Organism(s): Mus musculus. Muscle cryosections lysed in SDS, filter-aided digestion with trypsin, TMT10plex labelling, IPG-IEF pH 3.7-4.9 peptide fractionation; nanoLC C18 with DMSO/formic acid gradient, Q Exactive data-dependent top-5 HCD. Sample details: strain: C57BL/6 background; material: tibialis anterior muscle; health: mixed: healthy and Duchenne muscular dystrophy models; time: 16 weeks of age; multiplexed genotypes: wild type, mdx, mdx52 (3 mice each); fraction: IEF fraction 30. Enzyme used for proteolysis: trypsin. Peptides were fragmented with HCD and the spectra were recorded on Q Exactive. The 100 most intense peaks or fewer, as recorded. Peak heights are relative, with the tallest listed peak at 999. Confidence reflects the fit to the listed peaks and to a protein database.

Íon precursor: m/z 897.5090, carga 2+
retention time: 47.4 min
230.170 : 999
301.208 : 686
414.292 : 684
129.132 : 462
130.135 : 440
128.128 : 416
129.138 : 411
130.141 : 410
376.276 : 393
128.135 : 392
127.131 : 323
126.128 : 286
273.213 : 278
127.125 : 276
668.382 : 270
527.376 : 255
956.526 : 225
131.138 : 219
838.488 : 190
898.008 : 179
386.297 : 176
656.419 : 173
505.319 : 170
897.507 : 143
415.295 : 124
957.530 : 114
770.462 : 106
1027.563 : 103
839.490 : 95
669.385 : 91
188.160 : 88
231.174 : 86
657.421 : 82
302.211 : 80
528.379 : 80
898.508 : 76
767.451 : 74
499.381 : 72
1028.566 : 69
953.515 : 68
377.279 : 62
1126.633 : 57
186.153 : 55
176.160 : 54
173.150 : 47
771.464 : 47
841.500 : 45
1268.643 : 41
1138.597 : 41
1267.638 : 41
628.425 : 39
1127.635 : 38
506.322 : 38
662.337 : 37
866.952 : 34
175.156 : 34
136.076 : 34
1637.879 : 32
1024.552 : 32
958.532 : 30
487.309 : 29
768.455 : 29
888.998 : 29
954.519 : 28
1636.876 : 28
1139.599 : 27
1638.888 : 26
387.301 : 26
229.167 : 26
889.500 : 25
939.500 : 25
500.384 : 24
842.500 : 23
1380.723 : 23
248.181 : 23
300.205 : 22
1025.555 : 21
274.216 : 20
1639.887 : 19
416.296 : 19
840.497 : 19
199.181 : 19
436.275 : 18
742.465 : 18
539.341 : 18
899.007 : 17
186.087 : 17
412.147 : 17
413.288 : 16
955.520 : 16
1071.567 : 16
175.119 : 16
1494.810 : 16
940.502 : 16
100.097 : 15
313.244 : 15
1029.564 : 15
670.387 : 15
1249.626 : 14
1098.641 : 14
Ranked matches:
- [+229.1629]-ALIENADAVYEK[+229.1629]	99%
Modified residues: a TMT 6/10/11-plex tag on the N-terminus and a TMT 6/10/11-plex tag on K12
Chemical formula: C75[13C]8H134N16[15N]2O25
Precursor mass error: +3.2 ppm
Cleavages seen: 11 of 11
From protein: Inactive phospholipase C-like protein 2 (Plcl2, Q8K394)
Protein's organism: Mus musculus
Residues the ladder does not order: none
Fragment ions:
y1 +K[+229.1629] 376.276
y2 +E 505.319
y3 +Y 668.382
y4 +V 767.451
y5 +A 838.488
y6 +D 953.515
y7 +A 1024.552
y8 +N 1138.597
y9 +E 1267.638
y10 +I 1380.723
b1 +[+229.1629]-A 301.208
b2 +L 414.292
b3 +I 527.376
b4 +E 656.419
b5 +N 770.462
b6 +A 841.500
b7 +D 956.526
b8 +A 1027.563
b9 +V 1126.633
y2-H2O 487.309
y9-H2O 1249.626
b7-NH3 939.500
a1 273.213
a2 386.297
a3 499.381
a4 628.425
a5 742.465
a9 1098.641
parent-NH3 2+ 888.998
parent 2+ 897.507
int(NA) 186.087
Imm-Y 136.076
tag ion 230.170
reporter 126.128
reporter 127.125
reporter 127.131
reporter 128.128
reporter 128.135
reporter 129.132
reporter 129.138
reporter 130.135
reporter 130.141
reporter 131.138
tag ion isotope 231.174
a1 isotope 274.216
b1 isotope 302.211
y1 isotope 377.279
a2 isotope 387.301
b2 isotope 415.295
b2 2nd isotope 416.296
a3 isotope 500.384
y2 isotope 506.322
b3 isotope 528.379
b4 isotope 657.421
y3 isotope 669.385
y3 2nd isotope 670.387
y4 isotope 768.455
b5 isotope 771.464
y5 isotope 839.490
y5 2nd isotope 840.497
b6 isotope 842.500
parent-NH3 2+ isotope 889.500
parent 2+ isotope 898.008
parent 2+ 2nd isotope 898.508
parent 2+ 3rd isotope 899.007
b7-NH3 isotope 940.502
y6 isotope 954.519
y6 2nd isotope 955.520
b7 isotope 957.530
b7 2nd isotope 958.532
y7 isotope 1025.555
b8 isotope 1028.566
b8 2nd isotope 1029.564
b9 isotope 1127.635
y8 isotope 1139.599
y9 isotope 1268.643